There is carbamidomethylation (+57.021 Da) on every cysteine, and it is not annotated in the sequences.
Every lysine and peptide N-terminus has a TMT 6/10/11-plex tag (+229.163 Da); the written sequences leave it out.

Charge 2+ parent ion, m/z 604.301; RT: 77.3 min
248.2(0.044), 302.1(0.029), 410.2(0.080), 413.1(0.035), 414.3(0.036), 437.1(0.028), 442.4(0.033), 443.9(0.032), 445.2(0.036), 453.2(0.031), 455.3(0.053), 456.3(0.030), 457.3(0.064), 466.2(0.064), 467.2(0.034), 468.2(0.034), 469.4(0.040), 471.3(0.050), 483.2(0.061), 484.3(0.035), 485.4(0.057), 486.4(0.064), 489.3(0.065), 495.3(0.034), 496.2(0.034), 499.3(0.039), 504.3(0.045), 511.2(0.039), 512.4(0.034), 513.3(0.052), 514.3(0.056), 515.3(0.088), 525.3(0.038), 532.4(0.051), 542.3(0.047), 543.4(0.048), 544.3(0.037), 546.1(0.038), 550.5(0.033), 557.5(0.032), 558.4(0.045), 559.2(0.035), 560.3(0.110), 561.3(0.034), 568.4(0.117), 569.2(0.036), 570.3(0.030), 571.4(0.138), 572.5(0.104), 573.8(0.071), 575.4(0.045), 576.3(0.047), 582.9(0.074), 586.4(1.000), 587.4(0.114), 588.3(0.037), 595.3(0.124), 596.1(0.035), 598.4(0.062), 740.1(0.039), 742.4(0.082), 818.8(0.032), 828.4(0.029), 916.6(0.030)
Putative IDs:
* YAYDQYR (60%)
Observed mass: 1206.587 Da
Peak labels:
248.2(0.044) ?, 302.1(0.029) ?, 410.2(0.080) ?, 413.1(0.035) ?, 414.3(0.036) ?, 437.1(0.028) ?, 442.4(0.033) ?, 443.9(0.032) ?, 445.2(0.036) ?, 453.2(0.031) ?, 455.3(0.053) ?, 456.3(0.030) ?, 457.3(0.064) ?, 466.2(0.064) y3, 467.2(0.034) ?, 468.2(0.034) ?, 469.4(0.040) ?, 471.3(0.050) ?, 483.2(0.061) ?, 484.3(0.035) ?, 485.4(0.057) ?, 486.4(0.064) ?, 489.3(0.065) ?, 495.3(0.034) ?, 496.2(0.034) ?, 499.3(0.039) ?, 504.3(0.045) ?, 511.2(0.039) ?, 512.4(0.034) ?, 513.3(0.052) ?, 514.3(0.056) ?, 515.3(0.088) ?, 525.3(0.038) ?, 532.4(0.051) ?, 542.3(0.047) ?, 543.4(0.048) ?, 544.3(0.037) ?, 546.1(0.038) ?, 550.5(0.033) ?, 557.5(0.032) ?, 558.4(0.045) ?, 559.2(0.035) ?, 560.3(0.110) ?, 561.3(0.034) ?, 568.4(0.117) ?, 569.2(0.036) ?, 570.3(0.030) ?, 571.4(0.138) ?, 572.5(0.104) ?, 573.8(0.071) ?, 575.4(0.045) ?, 576.3(0.047) ?, 582.9(0.074) ?, 586.4(1.000) ?, 587.4(0.114) ?, 588.3(0.037) ?, 595.3(0.124) p-18^2, 596.1(0.035) ?, 598.4(0.062) ?, 740.1(0.039) ?, 742.4(0.082) b4, 818.8(0.032) ?, 828.4(0.029) ?, 916.6(0.030) ?

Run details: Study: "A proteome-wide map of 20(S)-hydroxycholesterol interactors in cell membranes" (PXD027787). The sample analysed here came from Mus musculus. Sample details: strain: NIH3T3; material: cell lysate; extract: biotinylated 20(S)-hydroxycholesterol probe pulldown; method: TMT10plex labelling, real-time search. Digested with trypsin. Fragmentation | CID. The fragment scans are low resolution (about ±0.5 m/z).